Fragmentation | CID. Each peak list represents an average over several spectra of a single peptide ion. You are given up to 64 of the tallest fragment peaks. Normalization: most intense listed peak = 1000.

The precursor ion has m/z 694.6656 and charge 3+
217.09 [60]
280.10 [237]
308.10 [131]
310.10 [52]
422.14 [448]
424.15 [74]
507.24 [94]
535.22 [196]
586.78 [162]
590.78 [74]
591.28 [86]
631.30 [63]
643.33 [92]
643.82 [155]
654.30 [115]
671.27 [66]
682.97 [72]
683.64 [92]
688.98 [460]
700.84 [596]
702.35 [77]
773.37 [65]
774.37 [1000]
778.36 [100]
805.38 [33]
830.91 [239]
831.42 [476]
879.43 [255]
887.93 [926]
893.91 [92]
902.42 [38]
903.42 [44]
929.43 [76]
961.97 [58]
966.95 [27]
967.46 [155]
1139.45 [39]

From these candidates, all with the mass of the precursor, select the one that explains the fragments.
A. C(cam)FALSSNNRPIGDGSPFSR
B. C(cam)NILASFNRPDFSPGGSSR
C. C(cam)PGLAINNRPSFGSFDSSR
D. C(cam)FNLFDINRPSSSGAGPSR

D, namely C(cam)FNLFDINRPSSSGAGPSR.

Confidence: 99%
Identified fragments: {"631.30": "y7", "805.38": "y9 +SS", "902.42": "y10 +P", "586.78": "y12^2 +NR", "643.33": "y13^2 +I", "700.84": "y14^2 +D", "774.37": "y15^2 +F", "830.91": "y16^2 +L", "887.93": "y17^2 +N", "308.10": "b2 +C(cam)F", "422.14": "b3 +N", "535.22": "b4 +L", "590.78": "b9^2", "879.43": "y17-17^2", "280.10": "a2", "688.98": "prec-17^3", "591.28": "b9^2 13C", "831.42": "y16^2 13C"}